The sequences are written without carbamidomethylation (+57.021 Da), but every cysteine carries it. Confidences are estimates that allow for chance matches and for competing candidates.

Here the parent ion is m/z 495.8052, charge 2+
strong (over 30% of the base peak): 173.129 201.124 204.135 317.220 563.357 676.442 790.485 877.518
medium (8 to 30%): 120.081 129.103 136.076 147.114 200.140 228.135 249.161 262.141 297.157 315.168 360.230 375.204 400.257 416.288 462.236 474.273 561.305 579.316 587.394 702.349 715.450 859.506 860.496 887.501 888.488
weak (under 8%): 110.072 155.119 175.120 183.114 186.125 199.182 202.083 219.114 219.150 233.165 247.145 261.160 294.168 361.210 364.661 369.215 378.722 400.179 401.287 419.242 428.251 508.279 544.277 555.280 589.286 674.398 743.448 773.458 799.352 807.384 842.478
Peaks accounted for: 147.114 y1 +K; 204.135 y2 +G; 317.220 y3 +I; 416.288 y4 +V; 563.357 y5 +F; 676.442 y6 +I; 790.485 y7 +N; 877.518 y8 +S; 201.124 b2 +LS; 315.168 b3 +N; 428.251 b4 +I; 129.103 y1-18; 186.125 y2-18; 773.458 y7-17; 859.506 y8-18; 860.496 y8-17; 183.114 b2-18; 297.157 b3-18; 173.129 a2; 400.257 a4; 200.140 int NI-28; 202.083 int SN; 219.150 int FV-28; 228.135 int NI; 233.165 int IF-28; 247.145 int FV; 261.160 int IF; 360.230 int IFV; 375.204 int NIF; 462.236 int SNIF; 474.273 int NIFV; 120.081 imm(F)
Sequence: LSNIFVIGK
Assignment confidence: secure, 99%
Other possibilities: none in contention
Monoisotopic mass: 989.5910 Da
Precursor mass error: +4.9 ppm
Explained intensity: 74%
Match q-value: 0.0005
Order taken from the database: none

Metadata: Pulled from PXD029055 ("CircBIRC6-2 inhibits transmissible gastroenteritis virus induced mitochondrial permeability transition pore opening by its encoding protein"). This one is from Sus scrofa domesticus. IPEC-J2 cells transfected with Flag-BIRC6-236aa for 48 h, then infected with TGEV at 1 MOI for 12 h. Lysates immunoprecipitated with anti-Flag or IgG on protein A/G agarose, run on SDS-PAGE, trypsin digested, nanoLC-MS/MS on Orbitrap (DDA). The digesting enzyme was trypsin. These are HCD spectra acquired on Orbitrap Fusion Lumos.